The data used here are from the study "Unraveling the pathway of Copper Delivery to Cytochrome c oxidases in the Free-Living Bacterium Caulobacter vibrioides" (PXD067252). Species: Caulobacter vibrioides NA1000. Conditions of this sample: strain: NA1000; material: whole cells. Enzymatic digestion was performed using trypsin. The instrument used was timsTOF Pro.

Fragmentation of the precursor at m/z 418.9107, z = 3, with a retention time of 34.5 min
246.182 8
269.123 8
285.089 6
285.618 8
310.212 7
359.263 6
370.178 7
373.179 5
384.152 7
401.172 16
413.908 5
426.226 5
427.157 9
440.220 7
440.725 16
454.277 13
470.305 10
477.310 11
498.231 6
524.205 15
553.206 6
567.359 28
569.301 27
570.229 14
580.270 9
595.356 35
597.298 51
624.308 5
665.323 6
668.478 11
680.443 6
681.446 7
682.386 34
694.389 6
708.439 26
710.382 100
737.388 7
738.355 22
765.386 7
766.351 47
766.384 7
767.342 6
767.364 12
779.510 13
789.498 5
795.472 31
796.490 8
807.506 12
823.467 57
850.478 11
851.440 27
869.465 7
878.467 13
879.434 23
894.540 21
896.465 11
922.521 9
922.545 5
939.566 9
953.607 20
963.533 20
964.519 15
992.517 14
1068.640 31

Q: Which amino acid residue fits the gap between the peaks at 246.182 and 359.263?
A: The gap is 113.081, which matches leucine or isoleucine (L/I), residue mass 113.084.

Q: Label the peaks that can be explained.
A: 246.182 y2, 285.618 b4-NH3++, 310.212 PVL internal, 359.263 y3, 440.220 b7-NH3++, 477.310 y8++, 498.231 DERP internal, 570.229 b4-NH3, 668.478 y6, 766.351 b6-NH3, 878.467 b7-H2O, 879.434 b7-NH3, 896.465 b7, 953.607 y8, 992.517 b8-NH3, 1068.640 y9

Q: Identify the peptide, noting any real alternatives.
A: WDERPVLLVK (very strong)

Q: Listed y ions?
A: y2, y3, y6, y8 and y9.

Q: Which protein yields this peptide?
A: 3-methylmercaptopropionyl-CoA ligase (CCNA_00970, A0A0H3C895), residues 481 to 490.